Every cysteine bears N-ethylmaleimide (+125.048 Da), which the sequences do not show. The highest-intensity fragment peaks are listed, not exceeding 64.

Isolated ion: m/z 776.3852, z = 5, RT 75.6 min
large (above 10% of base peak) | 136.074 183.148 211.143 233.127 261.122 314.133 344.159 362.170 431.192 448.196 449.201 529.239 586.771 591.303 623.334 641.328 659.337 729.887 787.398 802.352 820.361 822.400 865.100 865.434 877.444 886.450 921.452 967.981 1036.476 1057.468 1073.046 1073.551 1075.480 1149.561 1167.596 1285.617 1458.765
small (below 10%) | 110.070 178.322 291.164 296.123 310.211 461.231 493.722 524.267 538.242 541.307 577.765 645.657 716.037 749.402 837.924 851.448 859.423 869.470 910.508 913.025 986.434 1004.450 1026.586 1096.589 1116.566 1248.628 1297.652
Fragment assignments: {"291.16": "y_3 +GSK", "541.31": "y_5 +HL", "749.40": "y_7 +AH", "921.45": "y_9 +GD", "461.23": "y_9 2+", "1036.48": "y_10 +D", "1149.56": "y_11 +I", "1248.63": "y_12 +V", "1458.77": "y_14 +PL", "729.89": "y_14 2+", "787.40": "y_15 2+ +D", "837.92": "y_16 2+ +T", "886.45": "y_17 2+ +P", "591.30": "y_17 3+", "967.98": "y_18 2+ +Y", "645.66": "y_18 3+", "1073.05": "y_20 2+ +PL", "1116.57": "y_21 2+ +S", "865.10": "y_24 3+ +PYT", "448.20": "b_3 +FYH", "820.36": "b_7", "1004.45": "b_9 +PS", "1075.48": "b_10 +A", "538.24": "b_10 2+", "586.77": "b_11 2+ +P", "1285.62": "b_12 +I", "877.44": "y_17-H2O 2+", "802.35": "b_7-H2O", "986.43": "b_9-H2O", "493.72": "b_9-H2O 2+", "1057.47": "b_10-H2O", "529.24": "b_10-H2O 2+", "577.77": "b_11-H2O 2+", "183.15": "internal PI-CO", "211.14": "internal PI", "233.13": "internal PY-CO", "261.12": "internal PY", "296.12": "internal PTD-H2O", "310.21": "internal PLV", "314.13": "internal PTD", "344.16": "internal PYT-H2O", "362.17": "internal PYT", "449.20": "internal PYTS", "524.27": "internal PTDPL", "623.33": "internal PTDPLV", "659.34": "internal PIPYTS", "110.07": "immonium H", "136.07": "immonium Y", "865.43": "y_24 3+ isotope", "1073.55": "y_20 2+ isotope"}
Assignment: FYHPSSTPSAPIPYTSPLYPTDPLVIDGDAHHLGSK
Assignment confidence: 0.99
Modifications: none | Matched intensity: 89% | Order not fixed by the main ion series: F1-H3, P4-T7, P8-S9, P13-T15, P17-L18, P23-L24, G28-D29, A30-H31, H32-L33, G34-K36

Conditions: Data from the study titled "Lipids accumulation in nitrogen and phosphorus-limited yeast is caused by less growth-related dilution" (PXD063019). Species listed for the study: Yarrowia lipolytica and Rhodotorula toruloides. Sample conditions: strain: IFO0880; material: cells; method: label-free data-dependent acquisition, Orbitrap Fusion Lumos. Peptides were produced with trypsin as the protease. Fragmentation by HCD.